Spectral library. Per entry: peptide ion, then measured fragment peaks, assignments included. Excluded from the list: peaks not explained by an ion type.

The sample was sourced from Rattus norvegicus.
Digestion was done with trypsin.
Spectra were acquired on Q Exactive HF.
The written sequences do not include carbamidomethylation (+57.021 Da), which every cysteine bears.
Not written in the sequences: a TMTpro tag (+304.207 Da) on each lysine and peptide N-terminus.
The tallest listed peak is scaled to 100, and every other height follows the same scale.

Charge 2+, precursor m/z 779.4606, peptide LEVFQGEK
1. 1557.9100[100] (precursor)
2. 1140.6222[12] (y7)
3. 1107.6010[10] (b7)
4. 921.5378[15] (b5)
5. 912.5124[21] (y5)
6. 793.4786[16] (b4)
7. 646.4101[21] (b3)
8. 637.3847[19] (y3)
9. 547.3414[27] (b2)
10. 451.3202[35] (y1)
11. 418.2987[17] (b1)
12. 305.2147[27] (intact tag)
Reliability: near certain

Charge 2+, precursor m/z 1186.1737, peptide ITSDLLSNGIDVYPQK
1. 2371.3369[29] (precursor)
2. 1695.9132[12] (b13)
3. 1677.8923[3] (b13-H2O)
4. 1532.8508[16] (b12)
5. 1515.8301[3] (b12-NH3)
6. 1433.7812[23] (b11)
7. 1424.7714[6] (y10)
8. 1416.7593[4] (b11-NH3)
9. 1337.7401[4] (y9)
10. 1318.7544[8] (b10)
11. 1290.7594[3] (a10)
12. 1205.6689[11] (b9)
13. 1148.6467[12] (b8)
14. 1130.6376[3] (b8-H2O)
15. 1053.5902[10] (y6)
16. 1034.6105[9] (b7)
17. 947.5736[28] (b6)
18. 938.5643[9] (y5)
19. 919.5793[3] (a6)
20. 839.4946[31] (y4)
21. 834.4893[27] (b5)
22. 721.4055[32] (b4)
23. 676.4315[100] (y3)
24. 606.3781[3] (b3)
25. 579.3787[3] (y2)
26. 519.3459[7] (b2)
27. 451.3200[21] (y1)
28. 418.2986[19] (b1)
29. 390.3037[7] (a1)
30. 305.2145[9] (intact tag)
Reliability: near certain

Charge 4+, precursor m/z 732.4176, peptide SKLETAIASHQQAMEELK
1. 2363.2502[28] (b16)
2. 2234.2102[19] (b15)
3. 1974.1268[86] (b13)
4. 1903.0894[95] (b12)
5. 1875.0941[19] (a12)
6. 1775.0306[92] (b11)
7. 1747.0350[16] (a11)
8. 1646.9755[33] (b10)
9. 1628.9624[24] (b10-H2O)
10. 1618.9764[14] (a10)
11. 1509.9133[100] (b9)
12. 1491.9061[46] (b9-H2O)
13. 1422.8813[81] (b8)
14. 1351.8447[58] (b7)
15. 1238.7612[72] (b6)
16. 1167.7234[21] (b5)
17. 1152.6254[24] (y7)
18. 1066.6768[16] (b4)
19. 1024.5664[48] (y6)
20. 953.5294[50] (y5)
21. 822.4895[47] (y4)
22. 693.4467[37] (y3)
23. 564.4041[39] (y2)
24. 451.3199[56] (y1)
25. 110.0712[68] (immonium H)
Reliability: near certain

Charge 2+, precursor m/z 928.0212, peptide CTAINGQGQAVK
1. 1855.0343[100] (precursor)
2. 1404.7223[12] (b11)
3. 1390.7957[4] (y11)
4. 1305.6534[14] (b10)
5. 1289.7502[4] (y10)
6. 1234.6158[12] (b9)
7. 1218.7133[6] (y9)
8. 1106.5568[6] (b8)
9. 1105.6323[16] (y8)
10. 1088.6094[4] (y8-NH3)
11. 1049.5363[13] (b7)
12. 1021.5411[3] (a7)
13. 991.5848[13] (y7)
14. 934.5658[3] (y6)
15. 921.4788[7] (b6)
16. 864.4565[16] (b5)
17. 806.5052[16] (y5)
18. 750.4140[23] (b4)
19. 749.4829[4] (y4)
20. 722.4189[4] (a4)
21. 637.3298[25] (b3)
22. 621.4252[13] (y3)
23. 609.3348[4] (a3)
24. 566.2924[9] (b2)
25. 550.3881[12] (y2)
26. 465.2450[10] (b1)
27. 451.3199[29] (y1)
28. 305.2143[7] (intact tag)
Reliability: near certain